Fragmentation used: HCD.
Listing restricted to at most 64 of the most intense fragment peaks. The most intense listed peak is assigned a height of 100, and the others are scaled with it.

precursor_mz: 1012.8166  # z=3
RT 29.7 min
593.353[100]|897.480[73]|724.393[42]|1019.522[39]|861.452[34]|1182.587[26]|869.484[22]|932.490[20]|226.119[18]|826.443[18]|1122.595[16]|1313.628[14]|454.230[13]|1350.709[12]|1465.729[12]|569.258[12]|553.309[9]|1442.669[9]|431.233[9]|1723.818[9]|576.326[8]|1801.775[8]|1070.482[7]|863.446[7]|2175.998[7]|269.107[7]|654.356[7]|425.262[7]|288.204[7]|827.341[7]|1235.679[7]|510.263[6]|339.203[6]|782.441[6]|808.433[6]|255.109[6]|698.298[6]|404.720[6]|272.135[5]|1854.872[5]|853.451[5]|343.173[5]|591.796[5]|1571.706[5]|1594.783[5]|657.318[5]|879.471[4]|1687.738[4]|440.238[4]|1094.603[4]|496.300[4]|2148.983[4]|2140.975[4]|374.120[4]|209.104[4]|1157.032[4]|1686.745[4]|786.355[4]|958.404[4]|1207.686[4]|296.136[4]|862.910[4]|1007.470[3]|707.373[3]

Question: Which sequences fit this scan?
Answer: DRAPLTATAPQLDDEEMYSAHMPAHLR, 99%

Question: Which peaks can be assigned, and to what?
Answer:
209.104  internal-AH
226.119  internal-PQ
255.109  b2-NH3
269.107  internal-HM
272.135  b2
288.204  y2
296.136  internal-SAH
339.203  internal-PQL
343.173  b3
374.120  internal-DEE
404.720  b8-H2O^2
425.262  y3
431.233  y7^2
440.238  b9-H2O^2
454.230  internal-PQLD
496.300  y4
510.263  y9^2
553.309  b5
569.258  internal-PQLDD
576.326  y5-NH3
591.796  y10^2
593.353  y5
654.356  b6
657.318  y11^2
698.298  internal-PQLDDE
724.393  y6
786.355  y13^2
808.433  b8-H2O
826.443  b8
861.452  y7
869.484  a9
879.471  b9-H2O
897.480  b9
932.490  y8
1019.522  y9
1070.482  y18^2
1094.603  a11
1122.595  b11
1157.032  b21^2
1182.587  y10
1207.686  a12
1235.679  b12
1313.628  y11
1350.709  b13
1442.669  y12
1465.729  b14
1571.706  y13
1594.783  b15
1686.745  y14
1687.738  y14+i
1723.818  b16
1801.775  y15
1854.872  b17
2175.998  b20

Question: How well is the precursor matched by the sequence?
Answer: Referenced to the computed m/z of 1012.8149, the error is +1.7 ppm.